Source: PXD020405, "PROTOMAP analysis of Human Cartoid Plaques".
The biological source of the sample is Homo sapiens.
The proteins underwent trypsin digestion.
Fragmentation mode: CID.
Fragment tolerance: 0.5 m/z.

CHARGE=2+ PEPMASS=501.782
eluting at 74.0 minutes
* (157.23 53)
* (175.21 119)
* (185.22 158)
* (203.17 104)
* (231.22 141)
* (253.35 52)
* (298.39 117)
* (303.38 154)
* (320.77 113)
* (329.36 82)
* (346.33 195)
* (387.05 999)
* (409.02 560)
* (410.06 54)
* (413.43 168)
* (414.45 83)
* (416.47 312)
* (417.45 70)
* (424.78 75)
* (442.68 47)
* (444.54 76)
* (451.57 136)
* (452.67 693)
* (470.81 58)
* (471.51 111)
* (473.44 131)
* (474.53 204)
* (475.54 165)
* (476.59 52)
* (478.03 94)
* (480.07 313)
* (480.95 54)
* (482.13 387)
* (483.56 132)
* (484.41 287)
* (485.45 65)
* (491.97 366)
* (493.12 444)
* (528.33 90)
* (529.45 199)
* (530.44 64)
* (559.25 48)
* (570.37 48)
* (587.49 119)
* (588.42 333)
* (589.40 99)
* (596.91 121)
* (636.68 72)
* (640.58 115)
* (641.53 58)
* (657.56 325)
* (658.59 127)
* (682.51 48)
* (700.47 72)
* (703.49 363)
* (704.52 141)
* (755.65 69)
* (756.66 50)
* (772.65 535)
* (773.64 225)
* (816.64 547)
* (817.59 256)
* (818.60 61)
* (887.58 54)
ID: TEDQILKR, 99%
Modifications: none
Share of listed intensity explained: 41%
Bond coverage: 7 of 7
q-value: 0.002
Protein match: Vinculin (VCL, P18206)
Residues: 65-72
Measured neutral mass: 1001.549 Da
Order taken from the database: none
Fragment assignments: 157.23 y_1-H2O, 175.21 y_1, 203.17 a_2, 231.22 b_2, 303.38 y_2, 329.36 y_5^2, 346.33 b_3, 387.05 y_6^2, 416.47 y_3, 417.45 y_3 iso1, 451.57 y_7^2, 493.12 precursor-H2O^2, 529.45 y_4, 530.44 y_4 iso1, 570.37 b_5-NH3, 587.49 b_5, 640.58 y_5-NH3, 641.53 y_5-NH3 iso1, 657.56 y_5, 658.59 y_5 iso1, 682.51 b_6-H2O, 700.47 b_6, 755.65 y_6-NH3, 772.65 y_6, 773.64 y_6 iso1